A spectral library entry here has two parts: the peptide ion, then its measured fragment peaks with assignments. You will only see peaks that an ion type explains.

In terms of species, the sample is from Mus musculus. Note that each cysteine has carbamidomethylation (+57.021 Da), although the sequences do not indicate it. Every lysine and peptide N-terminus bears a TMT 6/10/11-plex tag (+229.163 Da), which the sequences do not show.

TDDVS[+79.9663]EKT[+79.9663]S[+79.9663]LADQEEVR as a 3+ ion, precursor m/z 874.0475
(158.093 0.12) y1-17
(175.120 0.48) y1
(230.171 1.00) whole tag
(257.161 0.09) y2-17
(274.188 0.58) y2
(331.219 0.13) b1
(403.231 0.14) y3
(446.246 0.38) b2
(561.273 0.84) b3
(608.337 0.11) b7-98(2+)
(729.364 0.13) b5-98
(775.361 0.10) y6
(846.396 0.13) y7
(858.407 0.11) b6-98
(959.482 0.12) y8
(1028.504 0.14) y9-98
Assignment confidence: secure, 99%

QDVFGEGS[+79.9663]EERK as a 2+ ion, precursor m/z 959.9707
(230.171 1.00) whole tag
(330.235 0.12) a1
(358.229 0.18) b1
(376.276 0.38) y1
(473.257 0.58) b2
(532.378 0.08) y2
(572.325 0.18) b3
(661.422 0.11) y3
(674.860 0.05) y10-98(2+)
(719.395 0.10) b4
(776.415 0.06) b5
(905.460 0.06) b6
(910.984 0.26) precursor-98(2+)
(916.509 0.09) y6-98
(1102.573 0.09) y8-98
(1249.644 0.09) y9-98
(1348.708 0.12) y10-98
(1463.723 0.07) y11-98
Assignment confidence: secure, 99%